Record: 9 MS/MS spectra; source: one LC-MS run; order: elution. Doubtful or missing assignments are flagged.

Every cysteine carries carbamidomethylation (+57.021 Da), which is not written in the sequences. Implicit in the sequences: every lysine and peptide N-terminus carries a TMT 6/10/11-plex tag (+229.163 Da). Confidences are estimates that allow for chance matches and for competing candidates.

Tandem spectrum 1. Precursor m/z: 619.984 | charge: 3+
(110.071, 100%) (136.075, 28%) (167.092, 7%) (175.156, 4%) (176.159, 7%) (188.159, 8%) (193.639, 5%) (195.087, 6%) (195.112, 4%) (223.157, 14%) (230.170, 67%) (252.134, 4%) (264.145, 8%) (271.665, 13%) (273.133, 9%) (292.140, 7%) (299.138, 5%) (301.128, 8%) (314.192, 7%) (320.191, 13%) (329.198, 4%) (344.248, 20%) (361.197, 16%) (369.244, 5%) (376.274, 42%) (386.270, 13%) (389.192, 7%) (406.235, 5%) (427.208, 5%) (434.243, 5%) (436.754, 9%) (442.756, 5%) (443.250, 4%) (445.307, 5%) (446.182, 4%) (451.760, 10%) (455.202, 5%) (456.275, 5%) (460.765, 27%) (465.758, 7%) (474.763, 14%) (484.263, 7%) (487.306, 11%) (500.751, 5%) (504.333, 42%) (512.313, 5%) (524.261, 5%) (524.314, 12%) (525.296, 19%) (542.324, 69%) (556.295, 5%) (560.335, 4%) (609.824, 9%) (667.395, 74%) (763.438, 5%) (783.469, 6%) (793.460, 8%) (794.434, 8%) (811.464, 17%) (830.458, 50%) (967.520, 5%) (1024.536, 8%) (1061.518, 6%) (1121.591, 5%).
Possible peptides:
1. RSS[Phospho]PPGHYYQK, very high, 98%
Monoisotopic mass: 1856.9340 Da | From protein: OCIA domain-containing protein 1 (OCIAD1, Q9NX40) | Species: Homo sapiens
Matched peaks:
(110.071, 100%)(Imm-H) (136.075, 28%)(Imm-Y) (167.092, 7%)(int. GH-CO) (175.156, 4%)(?) (176.159, 7%)(?) (188.159, 8%)(?) (193.639, 5%)(b1 2+) (195.087, 6%)(int. GH) (195.112, 4%)(int. PP) (223.157, 14%)(?) (230.170, 67%)(whole tag) (252.134, 4%)(int. PPG) (264.145, 8%)(?) (271.665, 13%)(b3-H3PO4 2+) (273.133, 9%)(int. HY-CO) (292.140, 7%)(int. PGH) (299.138, 5%)(?) (301.128, 8%)(int. HY) (314.192, 7%)(?) (320.191, 13%)(b4-H3PO4 2+) (329.198, 4%)(?) (344.248, 20%)(?) (361.197, 16%)(?) (369.244, 5%)(?) (376.274, 42%)(y1) (386.270, 13%)(b1) (389.192, 7%)(int. PPGH) (406.235, 5%)(?) (427.208, 5%)(?) (434.243, 5%)(?) (436.754, 9%)(?) (442.756, 5%)(?) (443.250, 4%)(?) (445.307, 5%)(a2) (446.182, 4%)(?) (451.760, 10%)(?) (455.202, 5%)(int. PGHY) (456.275, 5%)(b2-NH3) (460.765, 27%)(?) (465.758, 7%)(b7-H3PO4 2+) (474.763, 14%)(?) (484.263, 7%)(y5 2+) (487.306, 11%)(y2-NH3) (500.751, 5%)(?) (504.333, 42%)(y2) (512.313, 5%)(?) (524.261, 5%)(?) (524.314, 12%)(?) (525.296, 19%)(?) (542.324, 69%)(b3-H3PO4) (556.295, 5%)(?) (560.335, 4%)(?) (609.824, 9%)(y8 2+) (667.395, 74%)(y3) (763.438, 5%)(?) (783.469, 6%)(?) (793.460, 8%)(?) (794.434, 8%)(?) (811.464, 17%)(?) (830.458, 50%)(y4) (967.520, 5%)(y5) (1024.536, 8%)(y6) (1061.518, 6%)(?) (1121.591, 5%)(y7).

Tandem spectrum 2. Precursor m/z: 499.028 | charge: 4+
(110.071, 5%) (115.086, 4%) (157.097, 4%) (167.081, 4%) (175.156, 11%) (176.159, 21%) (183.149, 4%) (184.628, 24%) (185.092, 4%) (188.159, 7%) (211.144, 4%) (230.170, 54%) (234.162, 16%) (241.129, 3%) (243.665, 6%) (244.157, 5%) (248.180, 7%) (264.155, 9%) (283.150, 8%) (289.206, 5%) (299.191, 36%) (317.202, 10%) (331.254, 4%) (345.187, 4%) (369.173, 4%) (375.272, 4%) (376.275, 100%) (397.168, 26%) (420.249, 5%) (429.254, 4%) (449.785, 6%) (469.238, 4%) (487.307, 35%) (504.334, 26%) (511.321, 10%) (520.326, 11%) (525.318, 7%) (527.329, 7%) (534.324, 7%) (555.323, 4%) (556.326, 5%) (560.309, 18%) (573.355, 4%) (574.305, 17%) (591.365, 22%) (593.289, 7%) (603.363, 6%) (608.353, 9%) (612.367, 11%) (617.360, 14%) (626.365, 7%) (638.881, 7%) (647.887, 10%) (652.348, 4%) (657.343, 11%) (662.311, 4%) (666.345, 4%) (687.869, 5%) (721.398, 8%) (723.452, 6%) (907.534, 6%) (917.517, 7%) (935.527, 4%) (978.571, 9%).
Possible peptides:
1. S[Phospho]PVSTRPLPSASQK, very high, 99%
Monoisotopic mass: 1992.0811 Da | From protein: Protein LSM14 homolog A (LSM14A, Q8ND56) | Species: Homo sapiens
Matched peaks:
(110.071, 5%)(?) (115.086, 4%)(?) (157.097, 4%)(int. PS-CO) (167.081, 4%)(int. PS-H2O) (175.156, 11%)(?) (176.159, 21%)(?) (183.149, 4%)(int. PL-CO) (184.628, 24%)(?) (185.092, 4%)(int. PS) (188.159, 7%)(?) (211.144, 4%)(int. PL) (230.170, 54%)(whole tag) (234.162, 16%)(?) (241.129, 3%)(?) (243.665, 6%)(?) (244.157, 5%)(y2-NH3 2+) (248.180, 7%)(?) (264.155, 9%)(?) (283.150, 8%)(?) (289.206, 5%)(?) (299.191, 36%)(?) (317.202, 10%)(?) (331.254, 4%)(?) (345.187, 4%)(int. STR) (369.173, 4%)(a1) (375.272, 4%)(?) (376.275, 100%)(y1) (397.168, 26%)(b1) (420.249, 5%)(b6-H3PO4 2+) (429.254, 4%)(?) (449.785, 6%)(?) (469.238, 4%)(b6 2+) (487.307, 35%)(y2-NH3) (504.334, 26%)(y2) (511.321, 10%)(?) (520.326, 11%)(?) (525.318, 7%)(b8-H3PO4 2+) (527.329, 7%)(?) (534.324, 7%)(?) (555.323, 4%)(?) (556.326, 5%)(?) (560.309, 18%)(?) (573.355, 4%)(y3-H2O) (574.305, 17%)(b8 2+) (591.365, 22%)(y3) (593.289, 7%)(b3) (603.363, 6%)(?) (608.353, 9%)(?) (612.367, 11%)(?) (617.360, 14%)(b10-H3PO4 2+) (626.365, 7%)(?) (638.881, 7%)(?) (647.887, 10%)(?) (652.348, 4%)(?) (657.343, 11%)(b10-H2O 2+) (662.311, 4%)(b4-H2O) (666.345, 4%)(b10 2+) (687.869, 5%)(?) (721.398, 8%)(?) (723.452, 6%)(?) (907.534, 6%)(?) (917.517, 7%)(?) (935.527, 4%)(?) (978.571, 9%)(?).

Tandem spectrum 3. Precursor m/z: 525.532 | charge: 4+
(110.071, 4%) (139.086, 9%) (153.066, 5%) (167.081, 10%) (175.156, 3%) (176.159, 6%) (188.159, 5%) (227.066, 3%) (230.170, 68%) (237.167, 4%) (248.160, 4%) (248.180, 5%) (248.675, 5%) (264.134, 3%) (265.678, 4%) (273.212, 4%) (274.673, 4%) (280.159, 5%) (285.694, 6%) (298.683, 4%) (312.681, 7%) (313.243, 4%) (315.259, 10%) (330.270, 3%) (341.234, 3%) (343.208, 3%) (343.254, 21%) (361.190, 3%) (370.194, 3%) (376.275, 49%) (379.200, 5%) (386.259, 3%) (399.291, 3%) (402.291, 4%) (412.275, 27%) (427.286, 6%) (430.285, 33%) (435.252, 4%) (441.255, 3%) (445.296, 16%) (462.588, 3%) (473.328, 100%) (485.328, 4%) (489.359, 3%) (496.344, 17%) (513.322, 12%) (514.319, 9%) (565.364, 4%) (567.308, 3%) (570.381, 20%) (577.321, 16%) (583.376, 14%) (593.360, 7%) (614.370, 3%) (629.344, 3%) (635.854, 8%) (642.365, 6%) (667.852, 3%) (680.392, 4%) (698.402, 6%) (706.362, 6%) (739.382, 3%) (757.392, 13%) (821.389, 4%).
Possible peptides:
1. LSM[Oxidation]EDSKS[Phospho]PPPK, moderate, 80%
2. LSM[Oxidation]EDS[Phospho]KSPPPK, very low, 20%
The doubt is over which residue is modified.
From protein: Regulation of nuclear pre-mRNA domain-containing protein 1B (RPRD1B, Q9NQG5) | Species: Homo sapiens
Matched peaks for the leading candidate:
(110.071, 4%)(?) (139.086, 9%)(?) (153.066, 5%)(?) (167.081, 10%)(?) (175.156, 3%)(?) (176.159, 6%)(?) (188.159, 5%)(?) (227.066, 3%)(?) (230.170, 68%)(whole tag) (237.167, 4%)(y2 2+) (248.160, 4%)(?) (248.180, 5%)(?) (248.675, 5%)(?) (264.134, 3%)(?) (265.678, 4%)(?) (273.212, 4%)(?) (274.673, 4%)(?) (280.159, 5%)(?) (285.694, 6%)(y3 2+) (298.683, 4%)(?) (312.681, 7%)(?) (313.243, 4%)(?) (315.259, 10%)(a1) (330.270, 3%)(?) (341.234, 3%)(?) (343.208, 3%)(?) (343.254, 21%)(b1) (361.190, 3%)(?) (370.194, 3%)(?) (376.275, 49%)(y1) (379.200, 5%)(?) (386.259, 3%)(?) (399.291, 3%)(?) (402.291, 4%)(a2) (412.275, 27%)(b2-H2O) (427.286, 6%)(int. SK-H2O) (430.285, 33%)(b2) (435.252, 4%)(?) (441.255, 3%)(?) (445.296, 16%)(int. SK) (462.588, 3%)(?) (473.328, 100%)(y2) (485.328, 4%)(?) (489.359, 3%)(?) (496.344, 17%)(?) (513.322, 12%)(b3-CH4SO) (514.319, 9%)(?) (565.364, 4%)(?) (567.308, 3%)(?) (570.381, 20%)(y3) (577.321, 16%)(b3) (583.376, 14%)(?) (593.360, 7%)(?) (614.370, 3%)(?) (629.344, 3%)(?) (635.854, 8%)(?) (642.365, 6%)(b4-CH4SO) (667.852, 3%)(b8-H3PO4 2+) (680.392, 4%)(?) (698.402, 6%)(?) (706.362, 6%)(b4) (739.382, 3%)(?) (757.392, 13%)(b5-CH4SO) (821.389, 4%)(b5).

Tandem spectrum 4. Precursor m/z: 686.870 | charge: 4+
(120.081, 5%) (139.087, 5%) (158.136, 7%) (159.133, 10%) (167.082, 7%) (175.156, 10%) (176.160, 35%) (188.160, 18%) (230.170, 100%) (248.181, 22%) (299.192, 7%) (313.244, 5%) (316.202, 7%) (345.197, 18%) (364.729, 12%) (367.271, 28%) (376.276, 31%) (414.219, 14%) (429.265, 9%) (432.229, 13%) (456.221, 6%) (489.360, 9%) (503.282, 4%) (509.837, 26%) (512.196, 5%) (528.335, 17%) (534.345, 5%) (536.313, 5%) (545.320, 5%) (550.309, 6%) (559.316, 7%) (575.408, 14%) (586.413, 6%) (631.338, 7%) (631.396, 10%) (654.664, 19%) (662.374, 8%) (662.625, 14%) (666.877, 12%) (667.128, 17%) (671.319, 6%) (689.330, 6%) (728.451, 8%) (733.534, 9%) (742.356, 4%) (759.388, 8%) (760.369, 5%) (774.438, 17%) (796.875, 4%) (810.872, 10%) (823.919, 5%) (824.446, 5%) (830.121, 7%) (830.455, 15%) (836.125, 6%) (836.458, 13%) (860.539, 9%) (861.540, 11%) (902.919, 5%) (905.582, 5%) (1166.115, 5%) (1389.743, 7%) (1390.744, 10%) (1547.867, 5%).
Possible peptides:
1. S[Phospho]DQEAKPSTEDLGDKK, high, 95%
Monoisotopic mass: 2743.4452 Da | From protein: Small ubiquitin-related modifier 1 (SUMO1, P63165) | Species: Homo sapiens
Matched peaks:
(120.081, 5%)(?) (139.087, 5%)(?) (158.136, 7%)(?) (159.133, 10%)(?) (167.082, 7%)(?) (175.156, 10%)(?) (176.160, 35%)(?) (188.160, 18%)(?) (230.170, 100%)(whole tag) (248.181, 22%)(?) (299.192, 7%)(?) (313.244, 5%)(?) (316.202, 7%)(?) (345.197, 18%)(?) (364.729, 12%)(?) (367.271, 28%)(y2 2+) (376.276, 31%)(y1) (414.219, 14%)(b2-H3PO4) (429.265, 9%)(?) (432.229, 13%)(?) (456.221, 6%)(?) (489.360, 9%)(?) (503.282, 4%)(?) (509.837, 26%)(y5 2+) (512.196, 5%)(b2) (528.335, 17%)(?) (534.345, 5%)(?) (536.313, 5%)(?) (545.320, 5%)(?) (550.309, 6%)(b6-H3PO4 2+) (559.316, 7%)(?) (575.408, 14%)(?) (586.413, 6%)(?) (631.338, 7%)(?) (631.396, 10%)(?) (654.664, 19%)(?) (662.374, 8%)(p-H3PO4 4+) (662.625, 14%)(p-H3PO4 4+ isotope) (666.877, 12%)(?) (667.128, 17%)(?) (671.319, 6%)(b4-H3PO4) (689.330, 6%)(?) (728.451, 8%)(?) (733.534, 9%)(y2) (742.356, 4%)(b5-H3PO4) (759.388, 8%)(?) (760.369, 5%)(?) (774.438, 17%)(y10 2+) (796.875, 4%)(?) (810.872, 10%)(?) (823.919, 5%)(?) (824.446, 5%)(?) (830.121, 7%)(?) (830.455, 15%)(?) (836.125, 6%)(?) (836.458, 13%)(?) (860.539, 9%)(?) (861.540, 11%)(?) (902.919, 5%)(?) (905.582, 5%)(y4) (1166.115, 5%)(?) (1389.743, 7%)(?) (1390.744, 10%)(?) (1547.867, 5%)(y10).

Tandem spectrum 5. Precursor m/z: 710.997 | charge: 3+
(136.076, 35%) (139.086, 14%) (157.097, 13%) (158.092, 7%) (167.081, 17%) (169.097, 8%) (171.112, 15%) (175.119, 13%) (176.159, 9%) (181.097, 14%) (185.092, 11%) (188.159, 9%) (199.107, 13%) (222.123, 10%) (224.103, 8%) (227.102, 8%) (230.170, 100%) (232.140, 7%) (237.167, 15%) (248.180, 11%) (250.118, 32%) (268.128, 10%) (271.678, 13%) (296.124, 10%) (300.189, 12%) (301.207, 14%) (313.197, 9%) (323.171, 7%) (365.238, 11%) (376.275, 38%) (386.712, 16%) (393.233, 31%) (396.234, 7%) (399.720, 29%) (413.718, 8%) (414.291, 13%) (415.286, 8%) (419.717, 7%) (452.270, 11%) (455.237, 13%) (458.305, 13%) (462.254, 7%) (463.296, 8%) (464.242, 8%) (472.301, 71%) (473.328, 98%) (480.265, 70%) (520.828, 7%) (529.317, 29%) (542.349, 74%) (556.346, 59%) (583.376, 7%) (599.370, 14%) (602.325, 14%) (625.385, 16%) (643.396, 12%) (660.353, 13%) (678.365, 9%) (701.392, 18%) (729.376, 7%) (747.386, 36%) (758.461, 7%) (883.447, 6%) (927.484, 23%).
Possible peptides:
1. YSPTS[Phospho]PTYSPTS[Phospho]PK, moderate, 75%
2. YSPTSPTYS[Phospho]PTS[Phospho]PK, very low, 15%
The doubt is over which residue is modified.
From protein: DNA-directed RNA polymerase II subunit RPB1 (POLR2A, P24928) | Species: Homo sapiens
Matched peaks for the leading candidate:
(136.076, 35%)(Imm-Y) (139.086, 14%)(?) (157.097, 13%)(?) (158.092, 7%)(?) (167.081, 17%)(?) (169.097, 8%)(?) (171.112, 15%)(?) (175.119, 13%)(?) (176.159, 9%)(?) (181.097, 14%)(?) (185.092, 11%)(?) (188.159, 9%)(?) (199.107, 13%)(?) (222.123, 10%)(?) (224.103, 8%)(?) (227.102, 8%)(?) (230.170, 100%)(whole tag) (232.140, 7%)(?) (237.167, 15%)(y2 2+) (248.180, 11%)(?) (250.118, 32%)(?) (268.128, 10%)(?) (271.678, 13%)(y3-H3PO4 2+) (296.124, 10%)(?) (300.189, 12%)(?) (301.207, 14%)(?) (313.197, 9%)(?) (323.171, 7%)(?) (365.238, 11%)(a1) (376.275, 38%)(y1) (386.712, 16%)(?) (393.233, 31%)(b1) (396.234, 7%)(?) (399.720, 29%)(?) (413.718, 8%)(?) (414.291, 13%)(?) (415.286, 8%)(?) (419.717, 7%)(y5 2+) (452.270, 11%)(a2) (455.237, 13%)(?) (458.305, 13%)(?) (462.254, 7%)(b2-H2O) (463.296, 8%)(?) (464.242, 8%)(?) (472.301, 71%)(?) (473.328, 98%)(y2) (480.265, 70%)(b2) (520.828, 7%)(?) (529.317, 29%)(?) (542.349, 74%)(y3-H3PO4) (556.346, 59%)(?) (583.376, 7%)(?) (599.370, 14%)(?) (602.325, 14%)(?) (625.385, 16%)(?) (643.396, 12%)(y4-H3PO4) (660.353, 13%)(b4-H2O) (678.365, 9%)(b4) (701.392, 18%)(?) (729.376, 7%)(?) (747.386, 36%)(b5-H3PO4) (758.461, 7%)(?) (883.447, 6%)(?) (927.484, 23%)(?).

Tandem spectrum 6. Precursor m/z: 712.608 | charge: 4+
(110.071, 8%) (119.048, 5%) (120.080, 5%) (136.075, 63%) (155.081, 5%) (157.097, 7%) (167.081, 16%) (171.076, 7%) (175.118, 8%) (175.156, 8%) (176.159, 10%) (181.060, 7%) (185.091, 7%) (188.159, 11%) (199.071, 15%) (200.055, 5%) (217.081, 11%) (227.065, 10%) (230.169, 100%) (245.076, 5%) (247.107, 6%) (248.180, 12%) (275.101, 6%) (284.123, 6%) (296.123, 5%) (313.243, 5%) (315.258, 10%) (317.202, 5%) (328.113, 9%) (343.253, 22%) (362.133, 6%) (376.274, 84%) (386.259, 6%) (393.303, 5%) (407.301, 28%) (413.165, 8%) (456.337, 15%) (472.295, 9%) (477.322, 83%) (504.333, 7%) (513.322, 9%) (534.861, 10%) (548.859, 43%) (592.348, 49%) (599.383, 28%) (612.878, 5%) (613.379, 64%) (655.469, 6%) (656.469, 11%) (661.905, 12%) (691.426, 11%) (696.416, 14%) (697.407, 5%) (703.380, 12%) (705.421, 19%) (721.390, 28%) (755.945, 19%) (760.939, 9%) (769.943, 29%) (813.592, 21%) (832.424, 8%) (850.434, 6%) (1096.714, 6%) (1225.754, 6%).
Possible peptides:
1. LLKPGEEPSEYT[Phospho]DEEDTK, low, 40%
2. LLKPGEEPS[Phospho]EYTDEEDTK, very low, 30%
3. LLKPGEEPSEY[Phospho]TDEEDTK, very low, 30%
The doubt is over which residue is modified.
From protein: Membrane-associated progesterone receptor component 2 (PGRMC2, O15173) | Species: Homo sapiens
Matched peaks for the leading candidate:
(110.071, 8%)(?) (119.048, 5%)(?) (120.080, 5%)(?) (136.075, 63%)(Imm-Y) (155.081, 5%)(int. PG) (157.097, 7%)(int. PS-CO) (167.081, 16%)(int. PS-H2O) (171.076, 7%)(?) (175.118, 8%)(?) (175.156, 8%)(?) (176.159, 10%)(?) (181.060, 7%)(?) (185.091, 7%)(int. PS) (188.159, 11%)(?) (199.071, 15%)(int. SE-H2O) (200.055, 5%)(?) (217.081, 11%)(int. SE) (227.065, 10%)(int. DE-H2O) (230.169, 100%)(whole tag) (245.076, 5%)(int. DE) (247.107, 6%)(?) (248.180, 12%)(?) (275.101, 6%)(?) (284.123, 6%)(int. PGE) (296.123, 5%)(?) (313.243, 5%)(?) (315.258, 10%)(a1) (317.202, 5%)(?) (328.113, 9%)(?) (343.253, 22%)(b1) (362.133, 6%)(?) (376.274, 84%)(y1) (386.259, 6%)(?) (393.303, 5%)(?) (407.301, 28%)(b3 2+) (413.165, 8%)(int. PGEE) (456.337, 15%)(b2) (472.295, 9%)(?) (477.322, 83%)(y2) (504.333, 7%)(?) (513.322, 9%)(?) (534.861, 10%)(?) (548.859, 43%)(b6 2+) (592.348, 49%)(y3) (599.383, 28%)(?) (612.878, 5%)(?) (613.379, 64%)(b7 2+) (655.469, 6%)(?) (656.469, 11%)(?) (661.905, 12%)(b8 2+) (691.426, 11%)(?) (696.416, 14%)(b9-H2O 2+) (697.407, 5%)(?) (703.380, 12%)(y4-H2O) (705.421, 19%)(b9 2+) (721.390, 28%)(y4) (755.945, 19%)(?) (760.939, 9%)(b10-H2O 2+) (769.943, 29%)(b10 2+) (813.592, 21%)(b3) (832.424, 8%)(y5-H2O) (850.434, 6%)(y5) (1096.714, 6%)(b6) (1225.754, 6%)(b7).

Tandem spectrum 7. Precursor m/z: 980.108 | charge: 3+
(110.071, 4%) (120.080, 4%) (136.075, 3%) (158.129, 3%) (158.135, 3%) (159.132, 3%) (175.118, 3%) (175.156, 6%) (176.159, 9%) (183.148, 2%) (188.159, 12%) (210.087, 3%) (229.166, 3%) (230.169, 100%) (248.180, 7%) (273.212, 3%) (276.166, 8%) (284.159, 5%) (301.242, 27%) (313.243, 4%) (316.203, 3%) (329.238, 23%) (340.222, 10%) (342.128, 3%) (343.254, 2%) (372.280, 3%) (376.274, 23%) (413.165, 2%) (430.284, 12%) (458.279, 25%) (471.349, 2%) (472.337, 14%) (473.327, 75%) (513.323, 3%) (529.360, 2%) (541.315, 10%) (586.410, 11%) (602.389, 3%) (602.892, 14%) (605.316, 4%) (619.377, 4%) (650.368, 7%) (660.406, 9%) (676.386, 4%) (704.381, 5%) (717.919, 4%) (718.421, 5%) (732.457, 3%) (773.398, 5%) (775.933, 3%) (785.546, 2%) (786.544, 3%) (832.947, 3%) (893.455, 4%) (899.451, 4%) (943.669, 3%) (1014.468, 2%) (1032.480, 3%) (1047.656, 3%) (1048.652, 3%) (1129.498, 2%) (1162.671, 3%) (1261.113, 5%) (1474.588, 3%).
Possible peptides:
1. VEM[Oxidation]Y[Phospho]S[Phospho]GSDDDDDFNKLPK, very low, 35%
2. VEM[Oxidation]YS[Phospho]GS[Phospho]DDDDDFNKLPK, very low, 35%
3. VEM[Oxidation]Y[Phospho]SGS[Phospho]DDDDDFNKLPK, very low, 30%
The doubt is over which residue is modified.
From protein: Eukaryotic translation initiation factor 5B (EIF5B, O60841) | Species: Homo sapiens
Matched peaks for the leading candidate:
(110.071, 4%)(?) (120.080, 4%)(Imm-F) (136.075, 3%)(Imm-Y) (158.129, 3%)(?) (158.135, 3%)(?) (159.132, 3%)(?) (175.118, 3%)(?) (175.156, 6%)(?) (176.159, 9%)(?) (183.148, 2%)(?) (188.159, 12%)(?) (210.087, 3%)(?) (229.166, 3%)(?) (230.169, 100%)(whole tag) (248.180, 7%)(?) (273.212, 3%)(?) (276.166, 8%)(?) (284.159, 5%)(?) (301.242, 27%)(a1) (313.243, 4%)(?) (316.203, 3%)(?) (329.238, 23%)(b1) (340.222, 10%)(?) (342.128, 3%)(?) (343.254, 2%)(?) (372.280, 3%)(?) (376.274, 23%)(y1) (413.165, 2%)(?) (430.284, 12%)(a2) (458.279, 25%)(b2) (471.349, 2%)(int. KL) (472.337, 14%)(y4 2+) (473.327, 75%)(y2) (513.323, 3%)(?) (529.360, 2%)(y5 2+) (541.315, 10%)(b3-CH4SO) (586.410, 11%)(y3) (602.389, 3%)(?) (602.892, 14%)(y6 2+) (605.316, 4%)(b3) (619.377, 4%)(int. FNK) (650.368, 7%)(?) (660.406, 9%)(y7 2+) (676.386, 4%)(?) (704.381, 5%)(?) (717.919, 4%)(y8 2+) (718.421, 5%)(y8 2+ isotope) (732.457, 3%)(int. FNKL) (773.398, 5%)(?) (775.933, 3%)(?) (785.546, 2%)(?) (786.544, 3%)(?) (832.947, 3%)(y10 2+) (893.455, 4%)(?) (899.451, 4%)(?) (943.669, 3%)(y4) (1014.468, 2%)(?) (1032.480, 3%)(?) (1047.656, 3%)(?) (1048.652, 3%)(?) (1129.498, 2%)(?) (1162.671, 3%)(?) (1261.113, 5%)(?) (1474.588, 3%)(?).

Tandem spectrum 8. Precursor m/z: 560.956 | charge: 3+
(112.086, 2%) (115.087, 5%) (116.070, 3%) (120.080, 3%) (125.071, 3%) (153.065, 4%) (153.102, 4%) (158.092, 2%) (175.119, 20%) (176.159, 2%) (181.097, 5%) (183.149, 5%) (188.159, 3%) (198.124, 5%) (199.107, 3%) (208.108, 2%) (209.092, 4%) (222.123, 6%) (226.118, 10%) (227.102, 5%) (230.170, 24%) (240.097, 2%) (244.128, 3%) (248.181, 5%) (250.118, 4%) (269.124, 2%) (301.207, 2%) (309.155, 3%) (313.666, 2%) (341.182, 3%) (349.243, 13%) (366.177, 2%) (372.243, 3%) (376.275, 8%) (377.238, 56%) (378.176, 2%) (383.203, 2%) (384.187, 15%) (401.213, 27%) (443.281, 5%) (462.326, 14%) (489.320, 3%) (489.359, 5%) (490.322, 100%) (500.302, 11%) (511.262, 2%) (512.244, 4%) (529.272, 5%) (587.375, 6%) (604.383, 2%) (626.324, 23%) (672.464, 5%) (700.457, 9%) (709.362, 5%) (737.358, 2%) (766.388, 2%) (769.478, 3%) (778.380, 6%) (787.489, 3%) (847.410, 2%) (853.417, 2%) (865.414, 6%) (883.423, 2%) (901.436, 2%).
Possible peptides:
1. FLPISST[Phospho]PQPER, high, 90%
2. FLPISS[Phospho]TPQPER, very low, 5%
The doubt is over which residue is modified.
Monoisotopic mass: 1679.8487 Da | From protein: Protein spire homolog 1 (SPIRE1, Q08AE8) | Species: Homo sapiens
Matched peaks for the leading candidate:
(112.086, 2%)(Imm-R-NH3) (115.087, 5%)(?) (116.070, 3%)(?) (120.080, 3%)(Imm-F) (125.071, 3%)(?) (153.065, 4%)(?) (153.102, 4%)(?) (158.092, 2%)(y1-NH3) (175.119, 20%)(y1) (176.159, 2%)(?) (181.097, 5%)(?) (183.149, 5%)(?) (188.159, 3%)(?) (198.124, 5%)(int. PQ-CO) (199.107, 3%)(int. PE-CO) (208.108, 2%)(?) (209.092, 4%)(int. PE-H2O) (222.123, 6%)(?) (226.118, 10%)(int. PQ) (227.102, 5%)(int. PE) (230.170, 24%)(whole tag) (240.097, 2%)(?) (244.128, 3%)(?) (248.181, 5%)(?) (250.118, 4%)(?) (269.124, 2%)(?) (301.207, 2%)(?) (309.155, 3%)(?) (313.666, 2%)(y5 2+) (341.182, 3%)(?) (349.243, 13%)(a1) (366.177, 2%)(?) (372.243, 3%)(?) (376.275, 8%)(?) (377.238, 56%)(b1) (378.176, 2%)(?) (383.203, 2%)(y3-H2O) (384.187, 15%)(y3-NH3) (401.213, 27%)(y3) (443.281, 5%)(?) (462.326, 14%)(a2) (489.320, 3%)(?) (489.359, 5%)(?) (490.322, 100%)(b2) (500.302, 11%)(?) (511.262, 2%)(y4-H2O) (512.244, 4%)(y4-NH3) (529.272, 5%)(y4) (587.375, 6%)(b3) (604.383, 2%)(?) (626.324, 23%)(y5) (672.464, 5%)(a4) (700.457, 9%)(b4) (709.362, 5%)(y6-H3PO4) (737.358, 2%)(?) (766.388, 2%)(?) (769.478, 3%)(b5-H2O) (778.380, 6%)(?) (787.489, 3%)(b5) (847.410, 2%)(?) (853.417, 2%)(?) (865.414, 6%)(?) (883.423, 2%)(y8-H3PO4) (901.436, 2%)(?).

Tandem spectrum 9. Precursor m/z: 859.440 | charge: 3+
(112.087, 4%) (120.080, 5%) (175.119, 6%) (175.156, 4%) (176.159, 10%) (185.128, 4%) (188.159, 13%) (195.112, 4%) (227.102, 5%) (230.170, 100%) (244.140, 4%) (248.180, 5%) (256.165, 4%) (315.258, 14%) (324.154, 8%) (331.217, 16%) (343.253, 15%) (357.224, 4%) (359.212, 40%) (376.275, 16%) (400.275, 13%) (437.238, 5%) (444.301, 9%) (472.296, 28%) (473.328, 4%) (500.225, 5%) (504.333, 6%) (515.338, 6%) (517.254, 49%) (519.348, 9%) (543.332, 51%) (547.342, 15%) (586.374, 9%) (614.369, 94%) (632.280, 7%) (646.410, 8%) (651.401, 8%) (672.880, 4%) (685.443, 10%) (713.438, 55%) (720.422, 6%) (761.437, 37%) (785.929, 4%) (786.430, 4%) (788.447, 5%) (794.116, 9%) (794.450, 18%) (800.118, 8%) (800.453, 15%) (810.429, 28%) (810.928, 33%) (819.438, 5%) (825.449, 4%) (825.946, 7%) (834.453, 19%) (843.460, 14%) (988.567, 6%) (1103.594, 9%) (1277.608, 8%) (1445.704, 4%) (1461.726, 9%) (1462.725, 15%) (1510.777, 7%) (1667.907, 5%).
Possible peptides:
1. ELAAVPPELTGS[Phospho]RQS[Phospho]FQK, moderate, 65%
2. ELAAVPPELT[Phospho]GSRQS[Phospho]FQK, very low, 30%
The doubt is over which residue is modified.
Matched peaks for the leading candidate:
(112.087, 4%)(Imm-R-NH3) (120.080, 5%)(Imm-F) (175.119, 6%)(?) (175.156, 4%)(?) (176.159, 10%)(?) (185.128, 4%)(?) (188.159, 13%)(?) (195.112, 4%)(?) (227.102, 5%)(?) (230.170, 100%)(whole tag) (244.140, 4%)(?) (248.180, 5%)(?) (256.165, 4%)(int. LAA) (315.258, 14%)(?) (324.154, 8%)(int. PPE) (331.217, 16%)(a1) (343.253, 15%)(?) (357.224, 4%)(?) (359.212, 40%)(b1) (376.275, 16%)(y1) (400.275, 13%)(?) (437.238, 5%)(int. PPEL) (444.301, 9%)(a2) (472.296, 28%)(b2) (473.328, 4%)(?) (500.225, 5%)(?) (504.333, 6%)(y2) (515.338, 6%)(a3) (517.254, 49%)(?) (519.348, 9%)(?) (543.332, 51%)(b3) (547.342, 15%)(?) (586.374, 9%)(a4) (614.369, 94%)(b4) (632.280, 7%)(?) (646.410, 8%)(?) (651.401, 8%)(y3) (672.880, 4%)(?) (685.443, 10%)(a5) (713.438, 55%)(b5) (720.422, 6%)(y4-H3PO4) (761.437, 37%)(?) (785.929, 4%)(?) (786.430, 4%)(?) (788.447, 5%)(?) (794.116, 9%)(?) (794.450, 18%)(?) (800.118, 8%)(?) (800.453, 15%)(?) (810.429, 28%)(?) (810.928, 33%)(?) (819.438, 5%)(?) (825.449, 4%)(?) (825.946, 7%)(?) (834.453, 19%)(?) (843.460, 14%)(?) (988.567, 6%)(?) (1103.594, 9%)(?) (1277.608, 8%)(?) (1445.704, 4%)(?) (1461.726, 9%)(?) (1462.725, 15%)(?) (1510.777, 7%)(?) (1667.907, 5%)(?).

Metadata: Sampled organism(s): Homo sapiens. The digest was prepared with trypsin. The instrument used was Q Exactive.